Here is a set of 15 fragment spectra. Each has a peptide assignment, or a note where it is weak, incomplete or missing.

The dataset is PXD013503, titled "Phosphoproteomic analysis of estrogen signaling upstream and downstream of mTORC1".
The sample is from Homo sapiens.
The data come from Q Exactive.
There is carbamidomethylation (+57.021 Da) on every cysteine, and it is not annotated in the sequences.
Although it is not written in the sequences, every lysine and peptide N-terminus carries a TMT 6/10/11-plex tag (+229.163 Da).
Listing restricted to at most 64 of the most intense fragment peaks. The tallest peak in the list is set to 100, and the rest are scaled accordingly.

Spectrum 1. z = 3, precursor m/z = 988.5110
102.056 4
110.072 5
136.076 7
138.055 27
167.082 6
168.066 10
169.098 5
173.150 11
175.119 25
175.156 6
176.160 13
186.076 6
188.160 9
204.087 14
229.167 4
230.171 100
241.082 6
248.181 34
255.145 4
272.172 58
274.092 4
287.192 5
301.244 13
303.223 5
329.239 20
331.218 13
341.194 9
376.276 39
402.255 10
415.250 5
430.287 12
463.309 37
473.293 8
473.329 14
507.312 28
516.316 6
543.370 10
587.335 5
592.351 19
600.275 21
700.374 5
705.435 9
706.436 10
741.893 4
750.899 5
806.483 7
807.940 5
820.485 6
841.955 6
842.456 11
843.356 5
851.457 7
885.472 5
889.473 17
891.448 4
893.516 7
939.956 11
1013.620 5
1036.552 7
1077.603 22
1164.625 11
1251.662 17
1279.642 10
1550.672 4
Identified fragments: no ion series assigned
Assignment: no confident match

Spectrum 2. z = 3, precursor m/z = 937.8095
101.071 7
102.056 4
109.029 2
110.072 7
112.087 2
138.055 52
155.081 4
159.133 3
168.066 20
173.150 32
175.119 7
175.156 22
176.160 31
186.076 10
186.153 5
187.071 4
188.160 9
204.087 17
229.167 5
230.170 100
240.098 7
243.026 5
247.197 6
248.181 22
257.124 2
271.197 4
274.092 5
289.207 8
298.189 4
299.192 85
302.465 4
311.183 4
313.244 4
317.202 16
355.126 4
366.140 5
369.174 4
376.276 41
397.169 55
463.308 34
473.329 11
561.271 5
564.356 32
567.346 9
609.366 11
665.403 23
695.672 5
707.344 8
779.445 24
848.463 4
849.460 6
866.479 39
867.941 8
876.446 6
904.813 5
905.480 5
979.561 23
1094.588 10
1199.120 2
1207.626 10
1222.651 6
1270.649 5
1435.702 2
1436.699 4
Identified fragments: 101.07 -> Q immonium | 102.06 -> E immonium | 112.09 -> R-NH3 immonium | 230.17 -> whole tag | 257.12 -> int QGA | 311.18 -> int PGR | 369.17 -> a1 | 376.28 -> y1 | 397.17 -> b1 | 463.31 -> y2 | 564.36 -> y3 | 609.37 -> b4-H3PO4 | 665.40 -> y4 | 707.34 -> b4 | 779.45 -> y5 | 848.46 -> y6-H2O | 849.46 -> y6-H2O isotope | 866.48 -> y6 | 904.81 -> prec-H3PO4 3+ | 979.56 -> y7 | 1094.59 -> y8 | 1199.12 -> y21-NH3 2+ | 1207.63 -> y21 2+ | 1222.65 -> y9
Assignment: S[Phospho]PGRPTQGALGEQQDLSNTTSK picked at isotope +1 (confidence 0.98)

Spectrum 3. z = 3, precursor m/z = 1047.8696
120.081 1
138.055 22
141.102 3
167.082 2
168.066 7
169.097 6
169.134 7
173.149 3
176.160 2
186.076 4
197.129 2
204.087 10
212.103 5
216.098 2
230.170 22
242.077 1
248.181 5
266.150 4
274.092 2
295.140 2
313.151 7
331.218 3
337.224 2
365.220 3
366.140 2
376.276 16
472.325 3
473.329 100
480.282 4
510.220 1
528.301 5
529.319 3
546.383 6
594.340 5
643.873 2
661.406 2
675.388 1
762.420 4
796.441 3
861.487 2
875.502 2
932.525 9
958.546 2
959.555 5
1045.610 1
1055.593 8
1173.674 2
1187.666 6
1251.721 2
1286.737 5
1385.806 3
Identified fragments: 230.17 -> whole tag | 376.28 -> y1 | 473.33 -> y2 | 480.28 -> b4 2+ | 594.34 -> b6 2+ | 643.87 -> b7 2+ | 675.39 -> y4 | 762.42 -> y5 | 875.50 -> y6 | 932.53 -> y7 | 959.56 -> b4 | 1045.61 -> y8 | 1173.67 -> y10 | 1187.67 -> b6 | 1286.74 -> b7 | 1385.81 -> b8
Assignment: QKEDVEVVGGS[Phospho]DGEGAIGLSSDPK picked at isotope +1 (confidence 0.99)

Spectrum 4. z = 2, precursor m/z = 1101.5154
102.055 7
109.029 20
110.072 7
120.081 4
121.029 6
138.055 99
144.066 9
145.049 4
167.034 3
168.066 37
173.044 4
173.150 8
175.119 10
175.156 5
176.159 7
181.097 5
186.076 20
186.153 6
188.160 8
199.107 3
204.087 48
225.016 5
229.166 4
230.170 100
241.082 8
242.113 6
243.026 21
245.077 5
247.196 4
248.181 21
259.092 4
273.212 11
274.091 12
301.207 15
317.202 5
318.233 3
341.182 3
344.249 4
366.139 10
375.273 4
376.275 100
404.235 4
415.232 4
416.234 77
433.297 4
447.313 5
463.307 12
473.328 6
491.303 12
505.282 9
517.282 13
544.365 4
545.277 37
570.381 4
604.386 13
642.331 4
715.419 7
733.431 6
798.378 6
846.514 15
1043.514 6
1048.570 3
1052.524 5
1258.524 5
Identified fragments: 102.06 -> E immonium | 230.17 -> whole tag | 273.21 -> a1 | 301.21 -> b1 | 376.28 -> y1 | 416.23 -> b2 | 491.30 -> y2 | 517.28 -> a3 | 545.28 -> b3 | 604.39 -> y3 | 642.33 -> b4 | 715.42 -> y4-H2O | 733.43 -> y4 | 798.38 -> b6-H3PO4 | 846.51 -> y5 | 1048.57 -> y7 | 1052.52 -> prec-H3PO4 2+ | 1258.52 -> b10-H3PO4
Assignment: ADEPS[Phospho]SEESDLEIDK (confidence 0.50) or ADEPSS[Phospho]EESDLEIDK (confidence 0.30)

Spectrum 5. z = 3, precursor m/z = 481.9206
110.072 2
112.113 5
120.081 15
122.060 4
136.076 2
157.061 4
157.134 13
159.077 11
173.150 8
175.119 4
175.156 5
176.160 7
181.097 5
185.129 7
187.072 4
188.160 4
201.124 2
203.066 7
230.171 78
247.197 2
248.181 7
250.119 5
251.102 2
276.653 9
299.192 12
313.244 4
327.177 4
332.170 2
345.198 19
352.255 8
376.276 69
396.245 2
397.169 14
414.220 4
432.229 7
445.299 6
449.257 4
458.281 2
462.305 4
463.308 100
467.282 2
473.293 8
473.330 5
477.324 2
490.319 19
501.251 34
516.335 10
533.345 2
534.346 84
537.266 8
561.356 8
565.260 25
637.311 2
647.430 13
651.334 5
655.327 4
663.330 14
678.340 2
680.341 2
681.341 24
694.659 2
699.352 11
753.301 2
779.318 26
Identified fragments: 157.13 -> int LA-CO | 159.08 -> int AS | 185.13 -> int LA | 230.17 -> whole tag | 345.20 -> b1 | 376.28 -> y1 | 414.22 -> b2-H2O | 432.23 -> b2 | 445.30 -> y2-H2O | 463.31 -> y2 | 501.25 -> b3-H3PO4 | 516.34 -> y3-H2O | 534.35 -> y3 | 647.43 -> y4 | 699.35 -> b5-H3PO4 | 779.32 -> b5-H2O
Assignment: DSS[Phospho]PTLASK (confidence 0.95)

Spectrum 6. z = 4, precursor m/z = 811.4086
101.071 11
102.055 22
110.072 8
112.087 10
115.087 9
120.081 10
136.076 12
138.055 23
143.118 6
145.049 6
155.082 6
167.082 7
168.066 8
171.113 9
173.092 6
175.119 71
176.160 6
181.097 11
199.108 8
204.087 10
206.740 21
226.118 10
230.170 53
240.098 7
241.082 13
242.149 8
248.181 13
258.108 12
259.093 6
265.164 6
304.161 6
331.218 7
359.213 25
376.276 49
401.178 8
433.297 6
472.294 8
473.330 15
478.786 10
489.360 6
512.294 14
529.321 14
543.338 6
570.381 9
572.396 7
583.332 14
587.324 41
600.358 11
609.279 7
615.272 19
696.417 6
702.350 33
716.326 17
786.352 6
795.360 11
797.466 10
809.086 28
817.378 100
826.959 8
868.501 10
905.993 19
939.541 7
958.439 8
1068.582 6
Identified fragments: 101.07 -> Q immonium | 102.06 -> E immonium | 112.09 -> R-NH3 immonium | 143.12 -> int GL-CO | 155.08 -> int TA-H2O | 171.11 -> int GL | 173.09 -> int TA | 175.12 -> y1 | 181.10 -> int PT-H2O | 199.11 -> int PT | 230.17 -> whole tag | 240.10 -> int QE-H2O | 242.15 -> int LQ | 258.11 -> int QE | 265.16 -> y4 2+ | 331.22 -> y2 | 359.21 -> b1 | 401.18 -> int DER | 472.29 -> b2 | 478.79 -> y9 2+ | 512.29 -> y4-NH3 | 529.32 -> y4 | 583.33 -> y5-NH3 | 587.32 -> b3 | 600.36 -> y5 | 609.28 -> b8 2+ | 696.42 -> y6-NH3 | 702.35 -> b4 | 716.33 -> b10 2+ | 786.35 -> b12-H2O 2+ | 795.36 -> b12 2+ | 797.47 -> y7-NH3 | 809.09 -> y23 3+ | 817.38 -> b5 | 826.96 -> y16 2+ | 868.50 -> y8-NH3 | 905.99 -> y18 2+ | 939.54 -> y9-NH3 | 958.44 -> b16 2+ | 1068.58 -> y10-NH3
Assignment: ELDDDERDVDASPTAGLQEAATLAPTRR picked at isotope +1 (confidence 0.99)

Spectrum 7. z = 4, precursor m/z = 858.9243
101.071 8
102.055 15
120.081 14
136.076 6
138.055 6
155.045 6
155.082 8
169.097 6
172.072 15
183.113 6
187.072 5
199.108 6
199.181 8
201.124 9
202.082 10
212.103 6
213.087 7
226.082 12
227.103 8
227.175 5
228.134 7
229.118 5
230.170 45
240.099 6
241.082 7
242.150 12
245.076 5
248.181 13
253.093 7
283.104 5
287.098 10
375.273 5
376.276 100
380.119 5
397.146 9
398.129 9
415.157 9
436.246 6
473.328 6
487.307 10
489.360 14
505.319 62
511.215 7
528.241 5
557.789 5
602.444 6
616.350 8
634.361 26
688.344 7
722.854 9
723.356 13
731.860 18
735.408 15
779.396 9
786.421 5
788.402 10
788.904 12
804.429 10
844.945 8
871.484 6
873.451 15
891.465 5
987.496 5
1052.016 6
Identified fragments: no ion series assigned
Assignment: unidentified

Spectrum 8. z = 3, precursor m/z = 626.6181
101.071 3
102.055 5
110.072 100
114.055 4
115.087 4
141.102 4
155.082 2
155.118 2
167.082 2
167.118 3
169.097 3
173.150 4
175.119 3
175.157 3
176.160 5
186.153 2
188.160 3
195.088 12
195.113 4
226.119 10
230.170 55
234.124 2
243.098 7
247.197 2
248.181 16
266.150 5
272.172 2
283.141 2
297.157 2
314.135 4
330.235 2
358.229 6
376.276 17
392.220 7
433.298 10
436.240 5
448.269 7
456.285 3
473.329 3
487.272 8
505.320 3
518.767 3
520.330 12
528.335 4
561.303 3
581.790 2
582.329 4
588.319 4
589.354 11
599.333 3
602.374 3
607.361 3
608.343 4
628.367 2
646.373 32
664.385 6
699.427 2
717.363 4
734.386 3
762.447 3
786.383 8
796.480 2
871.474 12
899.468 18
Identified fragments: 101.07 -> Q immonium | 102.06 -> E immonium | 110.07 -> H immonium | 195.09 -> int HG | 230.17 -> whole tag | 330.24 -> a1 | 358.23 -> b1 | 376.28 -> y1 | 392.22 -> y6-H3PO4 2+ | 433.30 -> y2 | 487.27 -> b2 | 518.77 -> b7-H3PO4 2+ | 520.33 -> y3 | 588.32 -> b3 | 589.35 -> y4-H3PO4 | 646.37 -> y5-H3PO4 | 717.36 -> b4 | 786.38 -> b5-H3PO4 | 899.47 -> b6-H3PO4
Assignment: QETES[Phospho]LHGS[Phospho]SGK (confidence 0.95)

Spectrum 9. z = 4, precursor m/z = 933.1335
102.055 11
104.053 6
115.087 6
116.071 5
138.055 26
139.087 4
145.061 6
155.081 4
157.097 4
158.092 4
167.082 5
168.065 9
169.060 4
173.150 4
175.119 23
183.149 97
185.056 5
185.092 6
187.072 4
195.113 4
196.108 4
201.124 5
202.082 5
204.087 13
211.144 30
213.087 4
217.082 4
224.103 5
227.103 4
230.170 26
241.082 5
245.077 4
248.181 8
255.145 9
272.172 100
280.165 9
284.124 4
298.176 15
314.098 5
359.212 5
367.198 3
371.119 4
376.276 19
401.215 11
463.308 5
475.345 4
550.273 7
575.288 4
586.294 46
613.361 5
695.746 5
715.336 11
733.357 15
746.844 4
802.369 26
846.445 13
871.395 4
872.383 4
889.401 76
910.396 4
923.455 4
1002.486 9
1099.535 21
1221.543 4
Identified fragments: no ion series assigned
Assignment: none found

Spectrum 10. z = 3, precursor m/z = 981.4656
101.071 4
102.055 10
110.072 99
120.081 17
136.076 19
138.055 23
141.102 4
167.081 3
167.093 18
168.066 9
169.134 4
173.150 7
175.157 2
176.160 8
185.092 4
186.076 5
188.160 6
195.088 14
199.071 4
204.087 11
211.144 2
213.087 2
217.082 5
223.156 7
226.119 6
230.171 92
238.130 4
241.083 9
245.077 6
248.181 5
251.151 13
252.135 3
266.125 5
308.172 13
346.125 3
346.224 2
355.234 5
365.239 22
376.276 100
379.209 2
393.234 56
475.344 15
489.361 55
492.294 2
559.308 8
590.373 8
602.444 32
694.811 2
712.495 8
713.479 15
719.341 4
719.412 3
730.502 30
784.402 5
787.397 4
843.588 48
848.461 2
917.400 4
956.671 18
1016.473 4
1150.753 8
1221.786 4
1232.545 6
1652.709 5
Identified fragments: no ion series assigned
Assignment: no reliable match

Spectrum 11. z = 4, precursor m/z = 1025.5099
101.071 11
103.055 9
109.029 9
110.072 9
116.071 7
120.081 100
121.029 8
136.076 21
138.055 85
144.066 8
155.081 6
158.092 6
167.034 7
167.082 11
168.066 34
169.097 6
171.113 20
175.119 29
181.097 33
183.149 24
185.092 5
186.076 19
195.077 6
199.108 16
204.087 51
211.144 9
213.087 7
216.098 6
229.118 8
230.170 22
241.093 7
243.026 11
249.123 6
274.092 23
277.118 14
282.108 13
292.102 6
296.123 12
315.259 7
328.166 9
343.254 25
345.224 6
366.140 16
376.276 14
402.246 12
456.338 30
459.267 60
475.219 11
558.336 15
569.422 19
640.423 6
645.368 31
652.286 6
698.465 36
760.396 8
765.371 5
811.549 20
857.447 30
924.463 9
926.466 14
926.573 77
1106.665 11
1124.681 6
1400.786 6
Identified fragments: no ion series assigned
Assignment: unidentified

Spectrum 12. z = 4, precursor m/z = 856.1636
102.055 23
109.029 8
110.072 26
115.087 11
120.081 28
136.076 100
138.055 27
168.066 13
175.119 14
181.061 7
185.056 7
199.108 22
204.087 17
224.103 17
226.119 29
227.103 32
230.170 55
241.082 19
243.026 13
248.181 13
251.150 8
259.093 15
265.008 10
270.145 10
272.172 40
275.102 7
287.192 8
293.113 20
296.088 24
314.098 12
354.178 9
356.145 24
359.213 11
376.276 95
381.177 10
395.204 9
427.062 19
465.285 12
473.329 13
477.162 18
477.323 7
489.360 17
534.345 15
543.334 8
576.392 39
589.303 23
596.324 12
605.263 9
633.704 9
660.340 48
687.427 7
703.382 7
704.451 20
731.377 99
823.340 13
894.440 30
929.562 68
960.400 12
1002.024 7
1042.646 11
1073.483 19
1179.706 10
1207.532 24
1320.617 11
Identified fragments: 102.06 -> E immonium | 110.07 -> H immonium | 136.08 -> Y immonium | 199.11 -> int PE-CO | 226.12 -> int PQ | 227.10 -> int PE | 230.17 -> whole tag | 241.08 -> int EE-H2O | 251.15 -> int HL | 259.09 -> int EE | 275.10 -> int YE-H2O | 293.11 -> int YE | 354.18 -> int PQQ | 356.15 -> int PEE | 359.21 -> b1 | 376.28 -> y1 | 465.29 -> y6 2+ | 489.36 -> y2 | 576.39 -> y3 | 589.30 -> b3 | 660.34 -> b4 | 687.43 -> y4-NH3 | 703.38 -> a5 | 704.45 -> y4 | 731.38 -> b5 | 894.44 -> b6 | 929.56 -> y6 | 1042.65 -> y7 | 1179.71 -> y8 | 1207.53 -> b9-H3PO4 | 1320.62 -> b10-H3PO4
Assignment: ETEAAYES[Phospho]DIPEELCGHHLPQQSLK picked at isotope +2 (confidence 0.99)

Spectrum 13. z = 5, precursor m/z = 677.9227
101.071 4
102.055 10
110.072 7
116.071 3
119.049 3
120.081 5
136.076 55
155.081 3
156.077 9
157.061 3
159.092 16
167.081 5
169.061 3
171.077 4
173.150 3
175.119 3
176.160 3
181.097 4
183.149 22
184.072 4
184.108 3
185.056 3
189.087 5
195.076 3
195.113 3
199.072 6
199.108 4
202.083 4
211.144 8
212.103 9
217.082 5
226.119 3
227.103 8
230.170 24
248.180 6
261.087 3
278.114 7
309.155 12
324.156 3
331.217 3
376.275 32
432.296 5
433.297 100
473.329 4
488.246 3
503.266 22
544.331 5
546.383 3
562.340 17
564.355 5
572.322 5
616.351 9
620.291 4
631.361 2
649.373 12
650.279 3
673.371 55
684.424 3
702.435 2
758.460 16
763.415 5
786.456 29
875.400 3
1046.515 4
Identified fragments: no ion series assigned
Assignment: unassigned

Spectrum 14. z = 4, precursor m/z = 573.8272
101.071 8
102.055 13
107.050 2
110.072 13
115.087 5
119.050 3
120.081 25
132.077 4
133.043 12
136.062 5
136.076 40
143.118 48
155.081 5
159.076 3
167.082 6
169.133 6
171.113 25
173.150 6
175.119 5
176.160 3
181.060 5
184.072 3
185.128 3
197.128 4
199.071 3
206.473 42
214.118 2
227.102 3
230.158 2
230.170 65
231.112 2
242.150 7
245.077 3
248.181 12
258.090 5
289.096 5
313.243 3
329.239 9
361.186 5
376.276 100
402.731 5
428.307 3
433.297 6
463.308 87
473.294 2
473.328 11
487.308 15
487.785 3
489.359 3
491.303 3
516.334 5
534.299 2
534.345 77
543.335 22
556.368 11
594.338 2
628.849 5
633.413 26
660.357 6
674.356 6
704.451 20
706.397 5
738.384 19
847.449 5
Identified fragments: 120.08 -> F immonium | 133.04 -> C(cam) immonium | 143.12 -> int VA-CO | 159.08 -> int AS | 171.11 -> int VA | 185.13 -> int IA | 214.12 -> int VN | 230.17 -> whole tag | 242.15 -> int AGI | 289.10 -> int CAG | 376.28 -> y1 | 402.73 -> b5 2+ | 463.31 -> y2 | 487.79 -> b7 2+ | 516.33 -> y3-H2O | 534.35 -> y3 | 594.34 -> b9 2+ | 633.41 -> y4 | 674.36 -> b10 2+ | 704.45 -> y5 | 738.38 -> b12 2+
Assignment: FGRVDVAVNCAGIAVASK (confidence 0.99)

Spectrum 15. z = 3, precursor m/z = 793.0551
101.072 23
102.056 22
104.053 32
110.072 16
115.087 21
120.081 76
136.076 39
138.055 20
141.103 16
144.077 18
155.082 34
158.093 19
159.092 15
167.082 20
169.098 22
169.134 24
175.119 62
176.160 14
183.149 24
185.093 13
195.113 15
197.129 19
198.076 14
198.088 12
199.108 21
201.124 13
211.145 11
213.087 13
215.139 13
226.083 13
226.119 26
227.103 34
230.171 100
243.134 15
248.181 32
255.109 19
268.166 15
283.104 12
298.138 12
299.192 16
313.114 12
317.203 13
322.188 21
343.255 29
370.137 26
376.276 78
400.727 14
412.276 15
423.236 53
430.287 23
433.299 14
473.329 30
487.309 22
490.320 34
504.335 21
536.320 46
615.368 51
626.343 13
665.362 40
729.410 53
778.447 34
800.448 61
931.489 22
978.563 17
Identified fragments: 101.07 -> Q immonium | 102.06 -> E immonium | 104.05 -> M immonium | 120.08 -> F immonium | 158.09 -> y1-NH3 | 175.12 -> y1 | 230.17 -> whole tag | 322.19 -> y2 | 343.26 -> b1 | 412.28 -> b2-H2O | 423.24 -> y3 | 430.29 -> b2 | 487.31 -> b3 | 536.32 -> y4 | 615.37 -> b4 | 665.36 -> y5 | 729.41 -> b5 | 778.45 -> y6 | 800.45 -> b6 | 931.49 -> b7 | 978.56 -> y8
Assignment: LSGQNAMGS[Phospho]QDSLLEITFR picked at isotope +1 (confidence 0.90) or LSGQNAMGSQDS[Phospho]LLEITFR picked at isotope +1 (confidence 0.05)